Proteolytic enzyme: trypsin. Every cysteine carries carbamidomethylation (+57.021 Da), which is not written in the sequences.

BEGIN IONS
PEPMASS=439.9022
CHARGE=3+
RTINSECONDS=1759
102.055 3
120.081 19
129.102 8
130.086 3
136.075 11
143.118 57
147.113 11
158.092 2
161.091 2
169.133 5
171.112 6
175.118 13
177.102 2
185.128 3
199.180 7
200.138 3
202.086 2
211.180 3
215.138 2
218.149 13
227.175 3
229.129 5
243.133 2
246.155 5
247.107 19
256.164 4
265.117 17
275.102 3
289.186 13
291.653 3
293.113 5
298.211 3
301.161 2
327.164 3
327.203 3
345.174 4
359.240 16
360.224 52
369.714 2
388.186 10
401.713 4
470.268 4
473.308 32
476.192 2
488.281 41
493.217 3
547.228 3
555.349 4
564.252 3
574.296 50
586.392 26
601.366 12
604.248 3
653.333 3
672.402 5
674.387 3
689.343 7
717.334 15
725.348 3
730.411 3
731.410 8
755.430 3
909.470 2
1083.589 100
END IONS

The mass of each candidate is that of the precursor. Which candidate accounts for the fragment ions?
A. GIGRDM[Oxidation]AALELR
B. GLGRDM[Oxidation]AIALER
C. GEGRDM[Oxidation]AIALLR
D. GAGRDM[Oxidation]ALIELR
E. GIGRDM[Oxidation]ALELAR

Answer: E, GIGRDM[Oxidation]ALELAR.

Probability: 99%
Fragment ions: y10-CH4SO = 1083.589 | a2 = 143.118 | y10 2+ = 574.296 | y4 = 488.281 | y3 = 359.240 | b7 = 717.334 | y1 = 175.118 | y5 = 601.366 | a7 = 689.343 | b2 = 171.112 | y6 = 672.402 | y2-NH3 = 229.129 | y2 = 246.155 | y4-H2O = 470.268 | y7-NH3 2+ = 401.713 | b7-CH4SO = 653.333 | imm. E = 102.055 | a3 = 200.138 | y1-NH3 = 158.092 | int. GRDM[Oxidation] = 476.192
Probable co-eluting peptide: EYLIAAAK, 2+, precursor 439.75. Ions: y1 = 147.113 | y2 = 218.149 | y3 = 289.186 | b2 = 293.113 | y4 = 360.224 | y5 = 473.308 | y6 = 586.392